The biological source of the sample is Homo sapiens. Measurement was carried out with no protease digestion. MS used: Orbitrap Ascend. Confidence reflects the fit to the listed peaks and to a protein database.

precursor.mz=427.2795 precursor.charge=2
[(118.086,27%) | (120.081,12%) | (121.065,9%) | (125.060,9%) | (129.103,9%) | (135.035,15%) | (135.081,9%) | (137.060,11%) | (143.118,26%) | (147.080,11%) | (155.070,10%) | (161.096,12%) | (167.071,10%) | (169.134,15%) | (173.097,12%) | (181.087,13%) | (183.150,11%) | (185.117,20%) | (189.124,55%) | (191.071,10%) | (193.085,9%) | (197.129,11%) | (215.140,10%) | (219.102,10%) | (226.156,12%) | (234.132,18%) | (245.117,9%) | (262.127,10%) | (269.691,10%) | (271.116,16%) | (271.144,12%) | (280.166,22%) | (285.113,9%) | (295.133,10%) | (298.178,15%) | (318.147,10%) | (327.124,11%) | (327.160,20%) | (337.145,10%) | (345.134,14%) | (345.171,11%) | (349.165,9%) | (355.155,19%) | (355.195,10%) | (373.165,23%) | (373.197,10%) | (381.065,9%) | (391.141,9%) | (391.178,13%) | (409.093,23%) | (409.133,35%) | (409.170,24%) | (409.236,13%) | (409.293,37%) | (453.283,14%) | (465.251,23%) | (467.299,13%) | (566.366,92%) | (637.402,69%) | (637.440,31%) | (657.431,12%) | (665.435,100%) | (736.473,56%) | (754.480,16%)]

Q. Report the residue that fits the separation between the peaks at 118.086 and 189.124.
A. With a residue mass of 71.037, alanine (A) matches the gap of 71.038.

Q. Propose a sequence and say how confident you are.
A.
1) VPKGALVAV	99%

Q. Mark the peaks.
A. b7 665.435 | b6 566.366 | b8 736.473 | y2 189.124 | a7 637.440 | y1 118.086 | y8 754.480 | a2 169.134 | b5 453.283 | int(PKGAL) 467.299 | y7 657.431 | b2 197.129

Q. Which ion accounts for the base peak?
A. The peak at m/z 665.435 comes from b7, that is, the first 7 residues (VPKGALV), charge 1+.

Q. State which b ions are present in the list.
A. b2, b5, b6, b7 and b8.

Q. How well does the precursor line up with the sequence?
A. The calculated m/z comes out at 427.2789, for an error of +1.4 ppm.